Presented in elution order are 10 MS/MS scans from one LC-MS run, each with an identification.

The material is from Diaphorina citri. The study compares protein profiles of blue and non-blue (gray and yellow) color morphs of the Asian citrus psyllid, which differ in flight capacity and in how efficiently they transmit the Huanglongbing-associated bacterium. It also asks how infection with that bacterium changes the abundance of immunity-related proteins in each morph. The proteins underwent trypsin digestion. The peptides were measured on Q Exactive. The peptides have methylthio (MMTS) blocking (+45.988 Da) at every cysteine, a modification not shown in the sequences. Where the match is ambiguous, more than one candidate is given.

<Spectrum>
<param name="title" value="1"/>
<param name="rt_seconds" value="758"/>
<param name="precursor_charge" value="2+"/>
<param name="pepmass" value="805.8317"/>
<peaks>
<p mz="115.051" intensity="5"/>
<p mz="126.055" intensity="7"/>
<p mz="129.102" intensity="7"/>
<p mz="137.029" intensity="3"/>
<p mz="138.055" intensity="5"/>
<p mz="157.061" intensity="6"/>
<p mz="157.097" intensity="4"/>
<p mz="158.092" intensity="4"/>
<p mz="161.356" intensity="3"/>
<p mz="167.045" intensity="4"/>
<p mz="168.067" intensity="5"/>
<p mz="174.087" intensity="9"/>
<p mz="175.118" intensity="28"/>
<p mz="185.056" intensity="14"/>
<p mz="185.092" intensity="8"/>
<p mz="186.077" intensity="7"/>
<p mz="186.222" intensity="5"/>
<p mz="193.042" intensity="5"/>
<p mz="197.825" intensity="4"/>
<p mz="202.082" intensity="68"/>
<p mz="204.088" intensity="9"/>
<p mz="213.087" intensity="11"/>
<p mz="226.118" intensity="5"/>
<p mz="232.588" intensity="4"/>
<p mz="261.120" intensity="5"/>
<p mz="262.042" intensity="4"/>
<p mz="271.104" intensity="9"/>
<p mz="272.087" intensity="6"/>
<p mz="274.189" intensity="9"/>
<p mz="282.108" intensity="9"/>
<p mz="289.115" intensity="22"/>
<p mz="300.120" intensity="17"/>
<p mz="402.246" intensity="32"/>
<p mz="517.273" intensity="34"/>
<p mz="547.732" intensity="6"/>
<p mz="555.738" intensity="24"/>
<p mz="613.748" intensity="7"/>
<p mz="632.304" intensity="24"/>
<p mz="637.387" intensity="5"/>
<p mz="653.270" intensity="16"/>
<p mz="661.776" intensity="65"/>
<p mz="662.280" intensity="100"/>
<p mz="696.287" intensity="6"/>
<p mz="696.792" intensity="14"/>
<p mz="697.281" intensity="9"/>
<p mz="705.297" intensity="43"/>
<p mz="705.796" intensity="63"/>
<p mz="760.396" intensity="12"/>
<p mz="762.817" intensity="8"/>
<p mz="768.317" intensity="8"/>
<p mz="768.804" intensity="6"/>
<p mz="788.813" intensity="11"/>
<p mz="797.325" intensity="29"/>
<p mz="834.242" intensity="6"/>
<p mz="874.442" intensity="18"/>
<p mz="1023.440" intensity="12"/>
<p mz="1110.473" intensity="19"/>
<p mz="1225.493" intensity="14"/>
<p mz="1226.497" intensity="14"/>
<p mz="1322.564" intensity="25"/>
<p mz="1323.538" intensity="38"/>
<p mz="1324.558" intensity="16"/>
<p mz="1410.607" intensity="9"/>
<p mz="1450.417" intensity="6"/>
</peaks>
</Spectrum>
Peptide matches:
1. SNSPDSCNKDDQVR | 99%
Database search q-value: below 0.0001; Precursor neutral mass: 1609.649 Da; Order not shown by the fragments: S1-N2
Ions assigned: y1 175.118; y2 274.189; y3 402.246; y4 517.273; y5 632.304; y6 760.396; y7 874.442; y8 1023.440; y9 1110.473; y9++ 555.738; y10 1225.493; y11 1322.564; y11++ 661.776; y12++ 705.297; b2 202.082; b3 289.115; y1-NH3 158.092; y11-NH3++ 653.270; y12-H2O++ 696.287; y12-NH3++ 696.792; b2-NH3 185.056; b3-H2O 271.104; b3-NH3 272.087; b8-NH3 834.242; a2 174.087; a3 261.120; p-NH3++ 797.325; int. SP-CO 157.097; int. SP 185.092; int. PD 213.087; int. SPD-H2O 282.108; int. SPD 300.120; y11++ iso1 662.280; y12++ iso1 705.796; y10 iso1 1226.497

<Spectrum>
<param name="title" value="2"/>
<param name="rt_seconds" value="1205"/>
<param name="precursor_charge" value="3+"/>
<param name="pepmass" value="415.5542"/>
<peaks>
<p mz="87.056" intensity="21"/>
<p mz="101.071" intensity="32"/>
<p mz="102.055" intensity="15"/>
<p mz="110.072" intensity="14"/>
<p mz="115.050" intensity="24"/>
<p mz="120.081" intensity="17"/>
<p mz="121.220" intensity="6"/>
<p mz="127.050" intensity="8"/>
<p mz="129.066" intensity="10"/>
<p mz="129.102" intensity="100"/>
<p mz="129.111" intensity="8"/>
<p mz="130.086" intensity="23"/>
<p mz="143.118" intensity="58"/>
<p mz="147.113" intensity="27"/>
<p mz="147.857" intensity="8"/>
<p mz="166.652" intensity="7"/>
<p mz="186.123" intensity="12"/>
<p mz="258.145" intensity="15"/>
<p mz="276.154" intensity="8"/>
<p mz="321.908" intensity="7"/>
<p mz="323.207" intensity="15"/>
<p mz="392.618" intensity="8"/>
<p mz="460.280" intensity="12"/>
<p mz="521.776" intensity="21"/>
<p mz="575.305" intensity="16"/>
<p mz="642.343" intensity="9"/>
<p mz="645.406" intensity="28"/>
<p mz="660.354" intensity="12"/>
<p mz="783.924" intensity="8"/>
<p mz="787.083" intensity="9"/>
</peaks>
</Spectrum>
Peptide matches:
1. GGAQDKIDALEK | 90%
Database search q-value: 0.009; Precursor neutral mass: 1243.641 Da; Order not shown by the fragments: A3-I7, A9-L10
Ions assigned: y1 147.113; y2 276.154; y4 460.280; y5 575.305; b2 115.050; y1-H2O 129.102; y1-NH3 130.086; y2-H2O 258.145; y9-NH3++ 521.776; a2 87.056; immonium Q 101.071; immonium E 102.055

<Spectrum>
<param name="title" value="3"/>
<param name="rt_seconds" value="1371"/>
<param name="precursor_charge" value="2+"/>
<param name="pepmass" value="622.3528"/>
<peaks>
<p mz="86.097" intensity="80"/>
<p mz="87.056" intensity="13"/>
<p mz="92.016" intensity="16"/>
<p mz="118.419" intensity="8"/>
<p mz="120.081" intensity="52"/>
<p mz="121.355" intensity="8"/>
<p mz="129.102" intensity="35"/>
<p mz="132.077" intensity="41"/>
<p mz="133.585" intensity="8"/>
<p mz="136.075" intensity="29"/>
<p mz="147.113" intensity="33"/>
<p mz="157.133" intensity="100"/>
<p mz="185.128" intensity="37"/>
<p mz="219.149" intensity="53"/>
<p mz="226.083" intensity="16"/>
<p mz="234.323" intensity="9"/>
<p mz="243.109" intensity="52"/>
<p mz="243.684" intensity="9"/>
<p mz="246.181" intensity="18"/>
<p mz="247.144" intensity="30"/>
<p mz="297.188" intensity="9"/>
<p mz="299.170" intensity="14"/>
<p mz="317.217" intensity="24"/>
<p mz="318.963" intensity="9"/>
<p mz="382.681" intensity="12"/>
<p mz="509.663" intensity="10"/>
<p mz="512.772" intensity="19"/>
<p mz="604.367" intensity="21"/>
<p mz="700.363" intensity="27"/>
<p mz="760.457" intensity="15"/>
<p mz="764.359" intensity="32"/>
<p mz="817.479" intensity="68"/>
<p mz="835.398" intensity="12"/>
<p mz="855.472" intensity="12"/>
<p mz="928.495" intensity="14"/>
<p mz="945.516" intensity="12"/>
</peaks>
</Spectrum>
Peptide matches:
1. AINQGGVTSVAVK | 99%
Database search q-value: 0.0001; Precursor neutral mass: 1242.691 Da; Order not shown by the fragments: A1-I2, G6-V7, T8-V10
Ions assigned: y1 147.113; y2 246.181; y3 317.217; y6 604.367; y8 760.457; y9 817.479; b2 185.128; b3 299.170; y1-H2O 129.102; a2 157.133; int. NQ 243.109; immonium L/I 86.097; immonium N 87.056

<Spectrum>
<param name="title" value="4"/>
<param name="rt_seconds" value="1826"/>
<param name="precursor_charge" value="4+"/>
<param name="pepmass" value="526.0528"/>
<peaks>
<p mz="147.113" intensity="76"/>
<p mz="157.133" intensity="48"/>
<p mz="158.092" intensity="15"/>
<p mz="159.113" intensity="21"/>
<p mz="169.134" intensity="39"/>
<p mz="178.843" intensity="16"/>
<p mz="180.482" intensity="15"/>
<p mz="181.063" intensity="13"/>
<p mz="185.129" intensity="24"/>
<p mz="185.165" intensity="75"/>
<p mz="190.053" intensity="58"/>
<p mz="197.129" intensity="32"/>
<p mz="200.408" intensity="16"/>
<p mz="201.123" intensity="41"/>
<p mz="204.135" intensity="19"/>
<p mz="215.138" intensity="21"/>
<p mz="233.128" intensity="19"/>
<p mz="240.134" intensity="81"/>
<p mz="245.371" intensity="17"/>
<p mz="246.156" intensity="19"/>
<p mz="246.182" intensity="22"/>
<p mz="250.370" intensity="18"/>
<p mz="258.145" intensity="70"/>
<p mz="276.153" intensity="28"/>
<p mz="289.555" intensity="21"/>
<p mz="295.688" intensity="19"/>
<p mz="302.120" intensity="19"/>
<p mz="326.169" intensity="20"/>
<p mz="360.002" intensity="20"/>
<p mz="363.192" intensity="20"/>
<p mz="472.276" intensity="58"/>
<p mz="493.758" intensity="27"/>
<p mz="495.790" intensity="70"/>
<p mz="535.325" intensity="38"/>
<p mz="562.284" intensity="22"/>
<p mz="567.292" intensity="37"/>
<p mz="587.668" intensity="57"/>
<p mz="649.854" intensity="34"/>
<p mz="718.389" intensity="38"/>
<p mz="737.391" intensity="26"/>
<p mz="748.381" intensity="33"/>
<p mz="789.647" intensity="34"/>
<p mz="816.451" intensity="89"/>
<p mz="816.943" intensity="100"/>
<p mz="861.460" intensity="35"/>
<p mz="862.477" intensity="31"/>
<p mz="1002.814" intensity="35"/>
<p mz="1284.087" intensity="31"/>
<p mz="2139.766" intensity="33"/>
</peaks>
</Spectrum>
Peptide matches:
1. IVEKPVHVDRPVPYPVEK | 90%
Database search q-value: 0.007; Precursor neutral mass: 2100.182 Da; Order not shown by the fragments: I1-K4, P5-V6, V8-Y14, P15-V16
Ions assigned: y1 147.113; y2 276.153; y4 472.276; y11++ 649.854; y12++ 718.389; y14++ 816.451; y2-H2O 258.145; a2 185.165; int. PVE 326.169

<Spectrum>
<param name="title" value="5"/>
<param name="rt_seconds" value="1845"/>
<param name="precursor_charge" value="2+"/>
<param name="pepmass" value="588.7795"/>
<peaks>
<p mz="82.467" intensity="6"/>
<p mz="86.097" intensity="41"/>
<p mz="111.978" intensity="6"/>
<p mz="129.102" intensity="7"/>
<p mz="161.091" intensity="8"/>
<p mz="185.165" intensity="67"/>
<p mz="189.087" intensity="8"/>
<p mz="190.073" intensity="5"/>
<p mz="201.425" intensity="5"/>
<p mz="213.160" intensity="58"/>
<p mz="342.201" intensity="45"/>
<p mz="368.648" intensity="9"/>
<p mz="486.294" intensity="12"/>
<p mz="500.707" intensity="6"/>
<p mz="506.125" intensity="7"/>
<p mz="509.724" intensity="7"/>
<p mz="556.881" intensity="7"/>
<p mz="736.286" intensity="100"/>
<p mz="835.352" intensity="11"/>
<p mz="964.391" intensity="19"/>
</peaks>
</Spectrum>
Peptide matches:
1. VIEVPSGGGGCR | 90%
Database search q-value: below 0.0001; Precursor neutral mass: 1175.544 Da; Order not shown by the fragments: V1-I2, P5-R12
Ions assigned: y8 736.286; y8++ 368.648; y9 835.352; y10 964.391; b2 213.160; b3 342.201; a2 185.165; immonium L/I 86.097

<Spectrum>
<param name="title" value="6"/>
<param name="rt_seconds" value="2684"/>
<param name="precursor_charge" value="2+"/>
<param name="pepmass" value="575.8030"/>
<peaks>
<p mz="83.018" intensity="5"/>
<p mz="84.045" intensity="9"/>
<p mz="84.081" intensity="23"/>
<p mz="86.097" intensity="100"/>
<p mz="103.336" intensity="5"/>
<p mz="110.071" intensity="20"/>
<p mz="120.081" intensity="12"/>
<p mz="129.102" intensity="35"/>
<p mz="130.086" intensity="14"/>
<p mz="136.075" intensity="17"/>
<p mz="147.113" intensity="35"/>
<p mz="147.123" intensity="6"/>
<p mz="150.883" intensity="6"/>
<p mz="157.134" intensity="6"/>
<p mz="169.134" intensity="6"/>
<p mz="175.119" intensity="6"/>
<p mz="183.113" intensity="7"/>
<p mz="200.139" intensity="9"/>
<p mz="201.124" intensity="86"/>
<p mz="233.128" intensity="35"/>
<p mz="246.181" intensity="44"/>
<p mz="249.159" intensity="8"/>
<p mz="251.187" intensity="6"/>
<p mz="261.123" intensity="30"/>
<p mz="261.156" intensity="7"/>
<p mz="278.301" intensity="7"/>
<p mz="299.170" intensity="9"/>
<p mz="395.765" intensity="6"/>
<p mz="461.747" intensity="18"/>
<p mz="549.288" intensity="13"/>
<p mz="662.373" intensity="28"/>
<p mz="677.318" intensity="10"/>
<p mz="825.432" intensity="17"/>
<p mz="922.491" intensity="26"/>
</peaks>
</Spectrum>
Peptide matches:
1. DLPYLTSDVK | 99%
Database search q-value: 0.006; Precursor neutral mass: 1149.591 Da; Order not shown by the fragments: D1-L2, T6-D8
Ions assigned: y1 147.113; y2 246.181; y5 549.288; y6 662.373; y7 825.432; y8 922.491; y8++ 461.747; y1-H2O 129.102; y1-NH3 130.086; a2 201.124; int. PY-CO 233.128; int. PY 261.123; int. PYLTSD 677.318; immonium K-NH3 84.081; immonium L/I 86.097; immonium Y 136.075

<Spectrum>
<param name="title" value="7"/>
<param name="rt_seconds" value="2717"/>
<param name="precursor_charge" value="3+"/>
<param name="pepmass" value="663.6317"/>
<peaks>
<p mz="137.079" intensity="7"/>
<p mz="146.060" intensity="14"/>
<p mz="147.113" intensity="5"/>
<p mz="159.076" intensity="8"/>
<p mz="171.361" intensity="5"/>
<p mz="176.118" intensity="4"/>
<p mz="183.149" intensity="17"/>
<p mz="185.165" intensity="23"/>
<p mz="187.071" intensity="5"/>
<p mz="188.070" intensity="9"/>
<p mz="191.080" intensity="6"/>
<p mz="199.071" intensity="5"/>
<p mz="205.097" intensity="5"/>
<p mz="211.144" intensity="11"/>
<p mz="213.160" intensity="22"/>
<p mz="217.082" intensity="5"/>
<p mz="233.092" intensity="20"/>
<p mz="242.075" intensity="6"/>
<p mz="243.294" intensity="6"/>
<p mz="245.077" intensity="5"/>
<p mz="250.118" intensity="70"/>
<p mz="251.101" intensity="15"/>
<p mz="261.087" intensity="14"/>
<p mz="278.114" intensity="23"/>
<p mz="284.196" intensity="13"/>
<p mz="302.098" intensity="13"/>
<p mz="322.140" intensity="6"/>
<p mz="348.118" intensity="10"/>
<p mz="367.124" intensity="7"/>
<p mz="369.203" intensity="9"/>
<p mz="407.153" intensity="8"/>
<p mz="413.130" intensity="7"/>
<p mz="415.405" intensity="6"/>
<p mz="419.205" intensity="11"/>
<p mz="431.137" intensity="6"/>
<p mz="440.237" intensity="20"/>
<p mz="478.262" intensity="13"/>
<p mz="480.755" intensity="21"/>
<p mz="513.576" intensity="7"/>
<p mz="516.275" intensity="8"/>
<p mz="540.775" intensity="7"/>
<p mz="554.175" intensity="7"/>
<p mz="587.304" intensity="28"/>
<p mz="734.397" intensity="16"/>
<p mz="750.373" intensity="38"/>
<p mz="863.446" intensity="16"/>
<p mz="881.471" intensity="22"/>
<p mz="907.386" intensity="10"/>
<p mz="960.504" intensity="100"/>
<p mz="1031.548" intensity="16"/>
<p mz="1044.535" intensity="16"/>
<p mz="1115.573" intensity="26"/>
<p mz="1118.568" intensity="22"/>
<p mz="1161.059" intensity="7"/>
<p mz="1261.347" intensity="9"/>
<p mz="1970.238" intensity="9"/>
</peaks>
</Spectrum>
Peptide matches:
1. NYEDADYSAPLYFAHGR | 99%
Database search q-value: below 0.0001; Precursor neutral mass: 1987.873 Da; Order not shown by the fragments: N1-Y2, D4-Y7, H15-R17
Ions assigned: y3 369.203; y4 440.237; y5 587.304; y6 750.373; y7 863.446; y8 960.504; y8++ 480.755; y9 1031.548; y9++ 516.275; y10 1118.568; b2 278.114; b3 407.153; b2-NH3 261.087; a2 250.118; int. SA 159.076; int. PL-CO 183.149; int. DA 187.071; int. PL 211.144; int. ED-CO 217.082; int. YS-H2O 233.092; int. ED 245.077; int. YS 251.101; int. DAD 302.098; int. YSA 322.140
Apparently also in the isolation window: VIAYFATVGASTK (2+), giving y1 147.113; b2 213.160; b3 284.196; y9 881.471; y10 1044.535; y11 1115.573

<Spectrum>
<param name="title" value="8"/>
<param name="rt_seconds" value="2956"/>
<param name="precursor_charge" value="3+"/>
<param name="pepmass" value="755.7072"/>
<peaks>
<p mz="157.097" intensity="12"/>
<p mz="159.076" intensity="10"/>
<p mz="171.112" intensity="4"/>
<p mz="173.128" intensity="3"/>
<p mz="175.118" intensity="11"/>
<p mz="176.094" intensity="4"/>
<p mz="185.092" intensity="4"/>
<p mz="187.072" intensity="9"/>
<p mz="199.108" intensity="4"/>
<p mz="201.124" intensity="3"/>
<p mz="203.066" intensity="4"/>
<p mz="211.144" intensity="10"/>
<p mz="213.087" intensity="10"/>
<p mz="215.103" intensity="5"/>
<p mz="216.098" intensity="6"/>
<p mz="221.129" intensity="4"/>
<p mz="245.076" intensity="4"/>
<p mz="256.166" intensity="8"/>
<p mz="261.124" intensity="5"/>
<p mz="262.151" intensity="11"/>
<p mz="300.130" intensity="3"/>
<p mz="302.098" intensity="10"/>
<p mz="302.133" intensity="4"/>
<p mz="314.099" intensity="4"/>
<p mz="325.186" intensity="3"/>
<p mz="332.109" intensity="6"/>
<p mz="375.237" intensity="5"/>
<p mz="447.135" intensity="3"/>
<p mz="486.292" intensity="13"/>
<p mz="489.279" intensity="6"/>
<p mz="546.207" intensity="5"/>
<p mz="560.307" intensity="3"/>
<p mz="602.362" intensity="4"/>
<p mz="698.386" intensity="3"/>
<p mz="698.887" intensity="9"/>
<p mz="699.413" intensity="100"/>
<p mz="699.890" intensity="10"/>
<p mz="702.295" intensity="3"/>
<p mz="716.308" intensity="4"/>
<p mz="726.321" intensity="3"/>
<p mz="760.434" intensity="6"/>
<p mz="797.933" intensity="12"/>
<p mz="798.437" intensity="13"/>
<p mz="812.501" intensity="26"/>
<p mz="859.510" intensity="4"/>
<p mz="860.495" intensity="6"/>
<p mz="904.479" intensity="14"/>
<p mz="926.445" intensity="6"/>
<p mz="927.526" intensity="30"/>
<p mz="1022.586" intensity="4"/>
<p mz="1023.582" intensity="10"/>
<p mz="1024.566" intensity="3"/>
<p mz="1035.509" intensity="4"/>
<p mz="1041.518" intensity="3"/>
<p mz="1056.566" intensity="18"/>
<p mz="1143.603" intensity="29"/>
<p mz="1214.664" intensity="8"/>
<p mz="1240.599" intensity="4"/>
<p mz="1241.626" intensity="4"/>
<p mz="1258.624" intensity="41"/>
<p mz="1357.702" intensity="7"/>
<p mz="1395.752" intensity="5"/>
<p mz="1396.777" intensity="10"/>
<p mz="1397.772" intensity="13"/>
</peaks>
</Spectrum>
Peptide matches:
1. SAGEDPDPTPYLYVSLEQKR | 90%
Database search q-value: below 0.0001; Precursor neutral mass: 2264.100 Da; Order not shown by the fragments: S1-A2, E4-T9, P10-Y13, S15-L16, E17-K19
Ions assigned: y1 175.118; y4 560.307; y6 760.434; y7 859.510; y11 1395.752; y11++ 698.386; b2 159.076; b3 216.098

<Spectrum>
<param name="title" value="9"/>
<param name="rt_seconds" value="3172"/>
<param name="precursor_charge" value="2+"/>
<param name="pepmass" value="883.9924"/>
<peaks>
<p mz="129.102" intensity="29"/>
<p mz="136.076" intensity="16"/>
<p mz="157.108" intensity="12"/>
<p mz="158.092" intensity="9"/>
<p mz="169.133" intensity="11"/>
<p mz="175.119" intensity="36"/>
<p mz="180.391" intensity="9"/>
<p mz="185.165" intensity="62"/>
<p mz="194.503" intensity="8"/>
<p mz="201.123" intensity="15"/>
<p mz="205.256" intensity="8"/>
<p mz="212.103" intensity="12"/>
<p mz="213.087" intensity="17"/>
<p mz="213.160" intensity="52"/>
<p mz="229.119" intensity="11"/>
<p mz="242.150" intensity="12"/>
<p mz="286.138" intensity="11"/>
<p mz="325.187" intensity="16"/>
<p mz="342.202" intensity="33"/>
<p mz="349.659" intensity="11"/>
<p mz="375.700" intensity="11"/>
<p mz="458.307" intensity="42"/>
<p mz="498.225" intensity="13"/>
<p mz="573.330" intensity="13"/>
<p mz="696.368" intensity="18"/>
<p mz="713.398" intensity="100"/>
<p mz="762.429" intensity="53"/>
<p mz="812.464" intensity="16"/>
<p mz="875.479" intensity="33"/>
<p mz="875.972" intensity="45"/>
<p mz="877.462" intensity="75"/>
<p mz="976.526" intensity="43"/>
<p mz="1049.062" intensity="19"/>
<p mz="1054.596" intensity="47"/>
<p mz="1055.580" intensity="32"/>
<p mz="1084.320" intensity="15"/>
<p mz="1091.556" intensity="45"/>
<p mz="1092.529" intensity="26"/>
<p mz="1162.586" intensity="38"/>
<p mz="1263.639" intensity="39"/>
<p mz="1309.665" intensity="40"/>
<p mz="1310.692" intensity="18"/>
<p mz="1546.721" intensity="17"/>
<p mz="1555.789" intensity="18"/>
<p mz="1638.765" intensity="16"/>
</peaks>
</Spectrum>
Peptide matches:
1. RTGAIVDVPVGEDLLGR | 90%
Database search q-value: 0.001; Precursor neutral mass: 1765.970 Da; Order not shown by the fragments: R1-D7, P9-E12, L14-G16
Ions assigned: y1 175.119; y4 458.307; y5 573.330; y10 1054.596; b7 713.398; b8 812.464; b13 1309.665; y1-H2O 157.108; y1-NH3 158.092; b7-NH3 696.368; p-NH3++ 875.479; int. GAI 242.150; int. VGE 286.138; int. DLL 342.202

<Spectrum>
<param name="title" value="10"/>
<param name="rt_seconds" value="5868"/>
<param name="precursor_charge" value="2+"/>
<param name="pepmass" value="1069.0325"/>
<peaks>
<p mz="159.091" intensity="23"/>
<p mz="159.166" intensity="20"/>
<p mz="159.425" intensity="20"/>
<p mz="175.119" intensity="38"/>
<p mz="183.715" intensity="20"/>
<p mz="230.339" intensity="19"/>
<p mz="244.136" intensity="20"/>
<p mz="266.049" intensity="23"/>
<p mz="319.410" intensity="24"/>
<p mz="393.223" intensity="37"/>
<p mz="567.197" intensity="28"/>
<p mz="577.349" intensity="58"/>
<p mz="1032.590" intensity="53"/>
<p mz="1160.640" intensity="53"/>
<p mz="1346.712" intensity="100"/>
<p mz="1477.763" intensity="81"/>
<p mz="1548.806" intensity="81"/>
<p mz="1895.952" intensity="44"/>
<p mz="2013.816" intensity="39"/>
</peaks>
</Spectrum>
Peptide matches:
1. LQDTMAMWQNLLDLAAFR | 99%
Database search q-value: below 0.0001; Precursor neutral mass: 2136.050 Da; Order not shown by the fragments: L1-Q2, D3-M5, N10-D13, L14-A15, A16-F17
Ions assigned: y1 175.119; y3 393.223; y5 577.349; y9 1032.590; y10 1160.640; y11 1346.712; y12 1477.763; y13 1548.806; y16 1895.952; immonium W 159.091